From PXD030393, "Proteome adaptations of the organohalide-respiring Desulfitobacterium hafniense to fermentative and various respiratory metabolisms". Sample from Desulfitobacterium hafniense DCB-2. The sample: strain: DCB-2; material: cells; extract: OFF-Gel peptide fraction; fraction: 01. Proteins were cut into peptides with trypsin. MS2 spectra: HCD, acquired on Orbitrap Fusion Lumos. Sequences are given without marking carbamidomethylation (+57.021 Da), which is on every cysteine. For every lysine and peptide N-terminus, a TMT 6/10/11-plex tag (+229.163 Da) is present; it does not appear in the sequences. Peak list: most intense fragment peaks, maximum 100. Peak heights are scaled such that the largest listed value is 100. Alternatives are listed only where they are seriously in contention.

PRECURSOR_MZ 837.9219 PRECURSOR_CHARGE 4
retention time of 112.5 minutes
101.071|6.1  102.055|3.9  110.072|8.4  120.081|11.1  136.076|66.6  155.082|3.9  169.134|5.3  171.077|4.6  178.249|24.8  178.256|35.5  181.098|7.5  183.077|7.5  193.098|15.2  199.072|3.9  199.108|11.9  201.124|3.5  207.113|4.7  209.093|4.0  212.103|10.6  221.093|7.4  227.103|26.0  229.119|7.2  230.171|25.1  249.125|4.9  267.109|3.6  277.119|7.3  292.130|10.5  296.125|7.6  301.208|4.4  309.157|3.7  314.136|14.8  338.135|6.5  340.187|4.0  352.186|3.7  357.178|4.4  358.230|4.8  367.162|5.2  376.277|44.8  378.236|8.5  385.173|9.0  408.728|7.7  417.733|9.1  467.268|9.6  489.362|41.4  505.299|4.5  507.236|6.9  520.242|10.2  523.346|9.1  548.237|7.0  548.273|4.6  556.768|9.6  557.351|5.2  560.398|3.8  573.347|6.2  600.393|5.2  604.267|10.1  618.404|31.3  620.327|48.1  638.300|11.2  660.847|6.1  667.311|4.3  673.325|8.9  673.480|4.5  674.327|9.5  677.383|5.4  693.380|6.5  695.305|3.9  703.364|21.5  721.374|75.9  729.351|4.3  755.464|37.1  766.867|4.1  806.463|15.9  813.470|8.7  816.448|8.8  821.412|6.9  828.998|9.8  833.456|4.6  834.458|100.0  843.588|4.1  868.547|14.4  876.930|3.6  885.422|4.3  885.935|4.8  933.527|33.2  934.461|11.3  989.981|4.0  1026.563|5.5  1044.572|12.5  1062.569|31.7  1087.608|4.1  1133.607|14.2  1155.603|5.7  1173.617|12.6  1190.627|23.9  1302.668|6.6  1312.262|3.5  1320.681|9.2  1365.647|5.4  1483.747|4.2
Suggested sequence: no reliable match